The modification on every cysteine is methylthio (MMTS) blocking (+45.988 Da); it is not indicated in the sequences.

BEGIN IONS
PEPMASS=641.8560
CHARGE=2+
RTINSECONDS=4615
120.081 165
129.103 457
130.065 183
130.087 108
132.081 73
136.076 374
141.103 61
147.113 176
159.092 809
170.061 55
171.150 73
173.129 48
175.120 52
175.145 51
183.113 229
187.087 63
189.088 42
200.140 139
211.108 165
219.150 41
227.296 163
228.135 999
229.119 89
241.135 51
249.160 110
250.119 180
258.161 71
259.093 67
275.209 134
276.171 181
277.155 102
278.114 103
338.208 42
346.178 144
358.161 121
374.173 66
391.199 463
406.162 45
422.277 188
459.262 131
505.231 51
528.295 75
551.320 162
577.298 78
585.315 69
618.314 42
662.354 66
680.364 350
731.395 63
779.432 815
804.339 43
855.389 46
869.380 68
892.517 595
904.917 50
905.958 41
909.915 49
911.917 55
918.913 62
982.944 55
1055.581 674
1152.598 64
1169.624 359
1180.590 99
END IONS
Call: QVYIIDYGLAK (confident, 98%)
Modifications: none
Share of listed intensity explained: 51%
Measured neutral mass: 1281.697 Da
Cleavage: one end was not made by the enzyme
Residues the ladder does not order: Q1-V2, I5-D6, Y7-A10
Fragment annotation:
ion	m/z
b2	228.135
y7	779.432
y9	1055.581
y8	892.517
b3	391.199
y1-18	129.103
Imm-Y	136.076
y1	147.113
b2-17	211.108
y5	551.320
a2	200.140
internal YI-28	249.160
y1-17	130.087
internal YI	277.155
internal ID	229.119
y9^2	528.295
b3-17	374.173

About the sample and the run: Taxon: Arabidopsis thaliana. Sample details: strain: Col-0; material: seedlings, 7-day-old; extract: streptavidin pull-down of biotinylated proteins, on-bead trypsin digest. Cleavage enzyme: trypsin. Note that the data were acquired on Orbitrap Exploris 480 with HCD fragmentation.